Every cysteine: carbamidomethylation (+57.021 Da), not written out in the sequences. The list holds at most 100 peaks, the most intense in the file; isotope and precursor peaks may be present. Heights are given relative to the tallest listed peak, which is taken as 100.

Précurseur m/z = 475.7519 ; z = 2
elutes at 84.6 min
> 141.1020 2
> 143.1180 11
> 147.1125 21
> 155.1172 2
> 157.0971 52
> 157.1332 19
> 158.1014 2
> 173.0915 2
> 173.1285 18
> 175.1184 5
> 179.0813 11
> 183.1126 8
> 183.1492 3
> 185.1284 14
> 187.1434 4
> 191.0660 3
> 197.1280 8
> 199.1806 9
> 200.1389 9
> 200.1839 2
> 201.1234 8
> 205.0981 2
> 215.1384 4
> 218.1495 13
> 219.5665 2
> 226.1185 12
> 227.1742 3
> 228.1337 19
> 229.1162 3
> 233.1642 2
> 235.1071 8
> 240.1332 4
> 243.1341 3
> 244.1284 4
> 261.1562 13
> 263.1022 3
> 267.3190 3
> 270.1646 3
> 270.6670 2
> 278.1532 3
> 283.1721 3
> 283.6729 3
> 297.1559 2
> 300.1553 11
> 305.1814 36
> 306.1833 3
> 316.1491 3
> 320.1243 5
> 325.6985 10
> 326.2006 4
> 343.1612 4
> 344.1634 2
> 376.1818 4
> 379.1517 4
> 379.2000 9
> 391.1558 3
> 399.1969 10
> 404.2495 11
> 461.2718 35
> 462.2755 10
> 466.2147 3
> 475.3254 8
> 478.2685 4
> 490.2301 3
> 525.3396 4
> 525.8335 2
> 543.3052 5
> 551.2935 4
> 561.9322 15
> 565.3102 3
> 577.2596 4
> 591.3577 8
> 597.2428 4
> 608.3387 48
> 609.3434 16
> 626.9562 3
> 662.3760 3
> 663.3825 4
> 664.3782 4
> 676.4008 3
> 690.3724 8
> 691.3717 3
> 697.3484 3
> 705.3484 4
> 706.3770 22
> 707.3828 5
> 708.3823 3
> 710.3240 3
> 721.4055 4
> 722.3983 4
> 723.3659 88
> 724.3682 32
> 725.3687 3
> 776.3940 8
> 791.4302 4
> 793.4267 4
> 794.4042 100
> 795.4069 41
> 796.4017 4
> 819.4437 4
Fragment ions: 147.1125: y1 +K, 218.1495: y2 +A, 305.1814: y3 +S, 404.2495: y4 +V, 461.2718: y5 +G, 608.3387: y6 +F, 723.3659: y7 +D, 794.4042: y8 +A, 157.0971: b1 +[Carbamyl]-L, 228.1337: b2 +A, 343.1612: b3 +D, 490.2301: b4 +F, 201.1234: y2-NH3, 705.3484: y7-H2O, 776.3940: y8-H2O, 200.1389: a2, 205.0981: internal-FG, 226.1185: internal-GVS-H2O, 235.1071: internal-DF-CO, 244.1284: internal-GVS, 263.1022: internal-DF, 320.1243: internal-DFG, 158.1014: b1 isotope, 306.1833: y3 isotope, 344.1634: b3 isotope, 462.2755: y5 isotope, 609.3434: y6 isotope, 724.3682: y7 isotope, 725.3687: y7 2nd isotope, 795.4069: y8 isotope
First choice: [Carbamyl]-LADFGVSAK
Certainty: almost certain
Mods: carbamylation on the N-terminus
Formula: C42H67N11O14
Bonds covered: 8 of 8

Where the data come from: Sample species: Homo sapiens. Conditions of this sample: strain: NB4; material: cells; medium: RPMI-1640; method: label-free nanoLC-MS/MS, Q Exactive, Top10 HCD. For digestion, trypsin was used. Fragmented by HCD.